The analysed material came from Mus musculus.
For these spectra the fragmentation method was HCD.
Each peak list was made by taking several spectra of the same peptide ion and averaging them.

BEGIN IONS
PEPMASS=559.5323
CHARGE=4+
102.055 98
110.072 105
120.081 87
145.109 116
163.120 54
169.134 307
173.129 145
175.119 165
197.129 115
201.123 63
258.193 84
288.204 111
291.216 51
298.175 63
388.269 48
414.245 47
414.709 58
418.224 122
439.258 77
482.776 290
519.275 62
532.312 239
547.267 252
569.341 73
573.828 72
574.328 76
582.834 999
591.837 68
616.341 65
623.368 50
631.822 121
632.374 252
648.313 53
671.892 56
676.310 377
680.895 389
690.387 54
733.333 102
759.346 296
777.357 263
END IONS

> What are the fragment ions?
175.12: y1 +R | 288.20: y2 +L | 631.82: y11 2+ | 258.19: b1 +[+144.1021]-L | 418.22: b2 +C[+57.0215] | 547.27: b3 +E | 676.31: b4 +E | 777.36: b5 +T | 414.25: y4-H3PO4 | 439.26: y8-H3PO4 2+ | 482.78: y9-H3PO4 2+ | 532.31: y10-H3PO4 2+ | 582.83: y11-H3PO4 2+ | 632.37: y12-H3PO4 2+ | 680.90: y13-H3PO4 2+ | 759.35: b5-H2O | 519.28: a3 | 648.31: a4 | 169.13: PV-CO internal | 173.13: VT-CO internal | 197.13: PV internal | 201.12: VT internal | 298.18: TPV internal | 102.06: immonium E | 110.07: immonium H | 145.11: intact tag

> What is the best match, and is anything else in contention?
- [+144.1021]-LC[+57.0215]EETPVTVSAVHRGS[+79.9663]LR	95%
- [+144.1021]-LC[+57.0215]EETPVTVS[+79.9663]AVHRGSLR	5%